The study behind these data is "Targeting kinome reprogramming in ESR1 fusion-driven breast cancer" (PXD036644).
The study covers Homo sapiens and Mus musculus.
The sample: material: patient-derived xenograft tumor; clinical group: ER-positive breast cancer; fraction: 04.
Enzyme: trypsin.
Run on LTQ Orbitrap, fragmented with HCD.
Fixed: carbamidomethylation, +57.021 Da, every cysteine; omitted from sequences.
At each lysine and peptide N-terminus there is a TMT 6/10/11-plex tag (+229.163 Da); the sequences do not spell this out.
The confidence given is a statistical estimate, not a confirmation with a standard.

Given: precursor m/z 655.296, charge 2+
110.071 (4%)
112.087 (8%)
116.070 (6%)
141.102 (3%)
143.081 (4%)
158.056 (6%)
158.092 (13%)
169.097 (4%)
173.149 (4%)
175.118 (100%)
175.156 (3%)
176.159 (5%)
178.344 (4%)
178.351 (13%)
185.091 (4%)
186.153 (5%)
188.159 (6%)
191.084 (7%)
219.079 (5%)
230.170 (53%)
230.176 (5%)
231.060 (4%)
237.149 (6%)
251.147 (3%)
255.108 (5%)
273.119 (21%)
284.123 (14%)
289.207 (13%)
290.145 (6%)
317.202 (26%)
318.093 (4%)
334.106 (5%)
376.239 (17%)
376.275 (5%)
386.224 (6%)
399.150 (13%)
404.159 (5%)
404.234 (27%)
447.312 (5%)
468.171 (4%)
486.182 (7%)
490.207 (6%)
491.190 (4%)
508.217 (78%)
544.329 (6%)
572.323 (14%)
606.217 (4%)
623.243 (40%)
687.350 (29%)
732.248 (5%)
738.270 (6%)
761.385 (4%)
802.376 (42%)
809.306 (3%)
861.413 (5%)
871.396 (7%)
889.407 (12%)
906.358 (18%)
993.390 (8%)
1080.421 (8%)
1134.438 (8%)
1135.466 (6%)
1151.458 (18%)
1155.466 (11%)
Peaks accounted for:
y1 175.118
y2 290.145
y4 508.217
y5 623.243
y6 738.270
y7 809.306
y8 906.358
y9 993.390
b1 317.202
b2 404.234
b4 572.323
b5 687.350
b6 802.376
b7 889.407
b9 1135.466
y1-NH3 158.092
y2-NH3 273.119
y3-NH3 404.159
y4-H2O 490.207
y4-NH3 491.190
y5-NH3 606.217
b2-H2O 386.224
b7-H2O 871.396
a1 289.207
a2 376.239
a4 544.329
a7 861.413
PA-CO internal 141.102
PA internal 169.097
SP internal 185.091
SM-CO internal 191.084
SM internal 219.079
DD internal 231.060
PAD internal 284.123
DDS internal 318.093
DSM internal 334.106
PADD internal 399.150
PADDS internal 486.182
immonium R-NH3 112.087
tag ion 230.170
Likeliest peptide: SSPADDSMDR
Confidence: 0.99
Modifications: only the fixed ones | Calculated monoisotopic mass: 1308.5819 Da | Explained intensity: 82% | Cleavages seen: 9 of 9 | Protein match: Hsp70-binding protein 1 (HSPBP1, Q9NZL4) | Residues: 350-359